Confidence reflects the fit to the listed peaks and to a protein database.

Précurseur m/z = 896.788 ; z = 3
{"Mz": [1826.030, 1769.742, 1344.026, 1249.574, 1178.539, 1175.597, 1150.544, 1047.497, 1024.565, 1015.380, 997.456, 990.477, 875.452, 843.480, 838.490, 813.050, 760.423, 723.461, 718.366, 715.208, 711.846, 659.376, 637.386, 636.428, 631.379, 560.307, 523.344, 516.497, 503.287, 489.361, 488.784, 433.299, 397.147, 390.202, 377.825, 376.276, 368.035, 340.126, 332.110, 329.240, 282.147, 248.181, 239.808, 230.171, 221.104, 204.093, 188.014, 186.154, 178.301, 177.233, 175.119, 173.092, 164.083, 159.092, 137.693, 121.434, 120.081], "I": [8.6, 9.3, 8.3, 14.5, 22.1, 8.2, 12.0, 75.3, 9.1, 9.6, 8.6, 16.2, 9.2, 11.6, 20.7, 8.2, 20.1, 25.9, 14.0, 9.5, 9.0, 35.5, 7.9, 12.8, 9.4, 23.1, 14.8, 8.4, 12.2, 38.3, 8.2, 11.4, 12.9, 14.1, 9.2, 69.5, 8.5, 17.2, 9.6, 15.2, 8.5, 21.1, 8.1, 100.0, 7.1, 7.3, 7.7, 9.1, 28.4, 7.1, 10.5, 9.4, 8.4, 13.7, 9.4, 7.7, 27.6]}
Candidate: [TMT6plex]-C[Carbamidomethyl]LGVTDDGMAVATGSWDSFLK[TMT6plex]
Posterior probability: 99%
Other possibilities: none close
Modifications: a TMT 6/10/11-plex tag on the N-terminus, carbamidomethylation on C1 and a TMT 6/10/11-plex tag on K21
Formula: C112[13C]8H188N26[15N]2O37S2
Monoisotopic mass: 2687.3341 Da
Cleavages seen: 16 of 20
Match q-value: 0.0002
Measured neutral mass: 2687.342 Da
Cleavage: one end was not made by the enzyme
Matched peaks:
  230.171 whole tag
  1047.497 b8
  376.276 y1
  489.361 y2
  659.376 b4
  120.081 imm(F)
  723.461 y4
  560.307 b3
  1178.539 b9
  838.490 y5
  760.423 b5
  990.477 b7
  1249.574 b10
  390.202 b1
  159.092 imm(W)
  636.428 y3
  503.287 b2
  1150.544 a9
  332.110 internal TDD
  631.379 a4
  173.092 internal AT
  875.452 b6
  1024.565 y6

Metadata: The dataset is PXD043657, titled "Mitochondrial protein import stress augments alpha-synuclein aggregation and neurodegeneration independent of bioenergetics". This one is from Mus musculus. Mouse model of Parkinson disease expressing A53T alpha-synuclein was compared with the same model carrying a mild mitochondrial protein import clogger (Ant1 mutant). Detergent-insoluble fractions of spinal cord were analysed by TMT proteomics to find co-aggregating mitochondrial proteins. Sample conditions: material: spinal cord, Triton X-100 insoluble fraction; extract: 0.5% Triton X-100 insoluble fraction. Digest: trypsin. The mass spectrometer was Orbitrap Fusion Lumos.